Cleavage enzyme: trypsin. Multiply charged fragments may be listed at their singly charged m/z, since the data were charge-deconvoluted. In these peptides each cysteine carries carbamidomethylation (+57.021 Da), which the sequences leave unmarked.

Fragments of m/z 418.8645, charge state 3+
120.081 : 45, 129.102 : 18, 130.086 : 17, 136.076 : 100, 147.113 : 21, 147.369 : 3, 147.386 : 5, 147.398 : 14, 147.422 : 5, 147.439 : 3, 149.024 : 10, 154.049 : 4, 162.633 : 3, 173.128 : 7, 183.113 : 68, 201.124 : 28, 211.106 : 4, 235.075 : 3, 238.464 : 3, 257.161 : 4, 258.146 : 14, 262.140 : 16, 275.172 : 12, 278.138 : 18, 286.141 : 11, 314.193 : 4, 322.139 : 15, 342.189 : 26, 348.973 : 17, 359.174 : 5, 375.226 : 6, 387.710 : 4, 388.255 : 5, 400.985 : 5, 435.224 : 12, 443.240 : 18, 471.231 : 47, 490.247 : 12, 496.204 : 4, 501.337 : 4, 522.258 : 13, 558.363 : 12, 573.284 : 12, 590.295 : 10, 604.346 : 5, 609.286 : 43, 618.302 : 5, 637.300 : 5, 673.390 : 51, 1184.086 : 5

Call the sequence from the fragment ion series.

Precursor at m/z 418.8645 and 3+, hence neutral mass 1253.572 Da.

Starting from water plus a proton (19.018), the y series reads from the C-terminus:
y1 147.113: +128.095 = K
y2 262.140: +115.027 = D
y3 375.226: +113.086 = L/I
y4 490.247: +115.021 = D
Gap from the last y ion to MH+: 764.33 = residues left unassigned

The b-ion series, read from the N-terminus, with a start of 1.007 (one proton):
b? 342.189: +341.182 = residues left unassigned
b? 471.231: +129.042 = E
b? 618.302: +147.071 = F

Given the precursor mass, the b ion at 618.302 and the y ion at 490.247 break bonds that are 147.04 apart: M(+15.99)

Putting the steps together: <341.182>EFM(+15.99)DLDK. This is not a full sequence. L is written for L/I.

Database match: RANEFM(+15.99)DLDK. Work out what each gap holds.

341.182: RAN, 341.181 by calculation
Calculated mass 1253.571 Da; observed 1253.572 Da.

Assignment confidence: secure
Marked peaks: 120.081 = immonium F; 129.102 = y1-H2O; 130.086 = y1-NH3; 147.113 = y1; 262.140 = y2; 314.193 = a3; 342.189 = b3; 375.226 = y3; 443.240 = a4; 471.231 = b4; 490.247 = y4; 618.302 = b5